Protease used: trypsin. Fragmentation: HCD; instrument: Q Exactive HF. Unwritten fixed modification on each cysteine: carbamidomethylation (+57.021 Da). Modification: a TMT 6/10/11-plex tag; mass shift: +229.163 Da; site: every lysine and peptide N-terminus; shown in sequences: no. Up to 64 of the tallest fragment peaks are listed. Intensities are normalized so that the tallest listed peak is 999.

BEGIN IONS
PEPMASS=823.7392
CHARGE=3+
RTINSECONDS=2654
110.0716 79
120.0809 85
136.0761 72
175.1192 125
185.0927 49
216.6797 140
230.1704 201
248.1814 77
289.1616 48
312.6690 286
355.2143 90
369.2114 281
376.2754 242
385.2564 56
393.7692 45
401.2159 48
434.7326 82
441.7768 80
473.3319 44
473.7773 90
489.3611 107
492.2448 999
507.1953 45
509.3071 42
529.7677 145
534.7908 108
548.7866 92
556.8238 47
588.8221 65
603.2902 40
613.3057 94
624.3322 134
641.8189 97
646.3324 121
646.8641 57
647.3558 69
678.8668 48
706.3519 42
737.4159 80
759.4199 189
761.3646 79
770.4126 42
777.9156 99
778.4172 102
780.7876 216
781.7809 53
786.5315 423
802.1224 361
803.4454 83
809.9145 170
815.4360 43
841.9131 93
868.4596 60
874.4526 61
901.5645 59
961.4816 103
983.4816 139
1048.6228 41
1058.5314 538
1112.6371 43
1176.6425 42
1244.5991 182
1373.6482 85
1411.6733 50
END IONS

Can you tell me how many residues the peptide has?
Length: 20 residues.

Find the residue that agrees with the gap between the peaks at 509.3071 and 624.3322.
They sit 115.0251 apart, and that matches aspartate (D) (residue mass 115.0269).

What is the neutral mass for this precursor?
With 1.00728 as the proton mass, (m/z − 1.00728) × 3 = 2468.196 Da.

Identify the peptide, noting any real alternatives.
AAHDLMDIEGEPSLDCTPIR [near certain]

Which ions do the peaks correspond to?
110.0716 [imm H], 175.1192 [y1], 185.0927 [internal PS], 230.1704 [whole tag], 312.6690 [b4++], 369.2114 [b5++], 385.2564 [y3], 434.7326 [b6++], 492.2448 [b7++], 509.3071 [b3], 529.7677 [y9++], 548.7866 [b8++], 613.3057 [b9++], 624.3322 [b4], 641.8189 [b10++], 646.3324 [y5], 737.4159 [b5], 761.3646 [y6], 868.4596 [b6], 874.4526 [y7], 961.4816 [y8], 983.4816 [b7], 1058.5314 [y9], 1244.5991 [y11], 1373.6482 [y12], 1411.6733 [b11]

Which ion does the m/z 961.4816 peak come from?
It is y8 at m/z 961.4816: the last 8 residues (SLDCTPIR), charge 1+.

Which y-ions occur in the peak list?
y1, y3, y5, y6, y7, y8, y9, y11 and y12.

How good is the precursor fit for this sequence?
m/z calculated: 823.7366. Resulting error: +3.2 ppm.

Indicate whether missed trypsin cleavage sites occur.
No missed sites.